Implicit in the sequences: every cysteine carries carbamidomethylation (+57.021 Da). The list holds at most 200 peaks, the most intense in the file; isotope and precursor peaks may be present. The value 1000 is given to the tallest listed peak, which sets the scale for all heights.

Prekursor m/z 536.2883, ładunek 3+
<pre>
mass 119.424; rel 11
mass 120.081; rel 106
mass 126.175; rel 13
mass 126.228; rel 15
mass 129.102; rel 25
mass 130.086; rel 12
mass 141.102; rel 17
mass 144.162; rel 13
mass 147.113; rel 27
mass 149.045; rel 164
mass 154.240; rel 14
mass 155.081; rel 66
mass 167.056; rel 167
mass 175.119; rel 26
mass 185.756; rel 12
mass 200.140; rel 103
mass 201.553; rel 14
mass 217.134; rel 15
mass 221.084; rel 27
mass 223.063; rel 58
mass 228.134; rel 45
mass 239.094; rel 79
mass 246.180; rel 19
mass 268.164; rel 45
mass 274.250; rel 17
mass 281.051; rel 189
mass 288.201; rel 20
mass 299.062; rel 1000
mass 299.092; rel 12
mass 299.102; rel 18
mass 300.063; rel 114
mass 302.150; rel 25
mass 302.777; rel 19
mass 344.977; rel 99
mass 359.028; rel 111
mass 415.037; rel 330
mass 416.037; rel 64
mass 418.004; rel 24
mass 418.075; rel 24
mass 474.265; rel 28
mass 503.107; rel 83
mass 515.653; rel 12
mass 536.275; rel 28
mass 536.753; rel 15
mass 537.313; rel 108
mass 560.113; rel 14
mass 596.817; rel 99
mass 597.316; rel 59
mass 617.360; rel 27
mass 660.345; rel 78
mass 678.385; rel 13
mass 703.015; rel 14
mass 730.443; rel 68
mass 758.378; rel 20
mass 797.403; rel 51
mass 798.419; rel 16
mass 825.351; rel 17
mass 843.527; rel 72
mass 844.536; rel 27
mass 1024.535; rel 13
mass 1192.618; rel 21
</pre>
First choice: FPGLPANLHWGELR, 90%
Modified residues: none
Chemical formula: C76H111N21O18
Theoretical neutral mass: 1605.8416 Da
Precursor error: +0.9 ppm
Bond coverage: 8 of 13
Source protein: N-acetylgalactosaminyltransferase 7 (Pgant7, Q8MV48)
Organism: Drosophila melanogaster
Precursor neutral mass: 1605.843 Da
Order not shown by the fragments: F1-G3, P5-A6, N7-L8, G11-E12
Fragment annotation:
  120.081 immonium F
  175.119 y(1)+
  217.134 a(2)+
  288.201 y(2)+
  302.150 b(3)+
  474.265 y(4)+
  596.817 y(10)++
  597.316 y(10)++ isotope
  660.345 y(5)+
  797.403 y(6)+
  1024.535 y(8)+
  1192.618 y(10)+

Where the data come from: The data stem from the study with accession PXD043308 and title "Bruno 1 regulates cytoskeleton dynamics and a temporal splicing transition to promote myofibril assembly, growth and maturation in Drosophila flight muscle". The sample was obtained from Drosophila melanogaster. Sample details: material: flight muscle. The protein sample was treated with trypsin for digestion. Instrument: Q Exactive HF, HCD.